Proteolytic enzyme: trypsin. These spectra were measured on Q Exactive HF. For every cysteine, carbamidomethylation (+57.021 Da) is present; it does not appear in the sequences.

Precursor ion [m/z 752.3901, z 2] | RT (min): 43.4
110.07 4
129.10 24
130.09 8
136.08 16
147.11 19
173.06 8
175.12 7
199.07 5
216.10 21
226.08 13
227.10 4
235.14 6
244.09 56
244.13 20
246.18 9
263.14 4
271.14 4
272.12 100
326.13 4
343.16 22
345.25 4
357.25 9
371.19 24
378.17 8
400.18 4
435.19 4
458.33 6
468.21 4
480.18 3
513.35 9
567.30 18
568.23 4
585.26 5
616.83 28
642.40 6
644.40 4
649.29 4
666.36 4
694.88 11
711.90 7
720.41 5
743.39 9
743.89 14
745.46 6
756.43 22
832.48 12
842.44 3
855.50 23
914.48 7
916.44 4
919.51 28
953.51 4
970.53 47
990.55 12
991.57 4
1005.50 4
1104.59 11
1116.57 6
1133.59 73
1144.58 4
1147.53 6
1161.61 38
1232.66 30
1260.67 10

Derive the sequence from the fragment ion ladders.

Neutral precursor mass: 1502.766 Da, from m/z 752.3901 at charge 2+.

y series | from C-terminus | start H2O + H+ (19.018):
y1 147.11: +128.09 = K
y2 246.18: +99.07 = V
y3 345.25: +99.07 = V
y4 458.33: +113.08 = L/I
y 644.40: +186.07 = maybe W, or A + D, or E + G; order not shown
y 832.48: +188.08 = maybe G + M, or S + T; order not shown
y 919.51: +87.03 = S
y 990.55: +71.04 = A
y 1104.59: +114.04 = N
y 1161.61: +57.02 = G
y 1260.67: +99.06 = V
Beyond the last y ion, up to the whole peptide (MH+): 243.10 = maybe D + K, or D + Q, or E + N, or G + W; order not shown

b ladder, starting at 1.007 for a proton, read from the N-terminus:
b2 244.09: +243.08 = maybe D + Q, or E + N, or G + W; order not shown
b3 343.16: +99.07 = V
b4 400.18: +57.02 = G
b6 585.26: +185.08 = maybe A + N, or G + Q; order not shown

These singly charged ions give only part of the sequence: (243.08 Da)VGNAS(188.08 Da)(186.07 Da)LVVK. I and L are not distinguished.

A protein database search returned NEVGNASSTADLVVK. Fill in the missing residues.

NE accounts for the 243.08 gap (calc. 243.086).
ST accounts for the 188.08 gap (calc. 188.080).
AD accounts for the 186.07 gap (calc. 186.064).
Whole peptide: calculated 1502.758 Da, measured 1502.766.

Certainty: 90%
Fragment matches:
129.10: y1-H2O
130.09: y1-NH3
147.11: y1
216.10: a2
226.08: b2-H2O
244.09: b2
246.18: y2
271.14: internal VGN
326.13: b3-NH3
343.16: b3
345.25: y3
400.18: b4
458.33: y4
568.23: b6-NH3
585.26: b6
644.40: y6
832.48: y8
919.51: y9
990.55: y10
1104.59: y11
1144.58: y12-NH3
1161.61: y12
1260.67: y13
Likely co-fragmented peptide: DGVVYDVNERPLK [z=2] - b2 173.06, b3 272.12, y3 357.25, b4 371.19, y4 513.35, b6 649.29, y6 756.43, y7 855.50, y8 970.53, y9 1133.59, b10 1147.53, y10 1232.66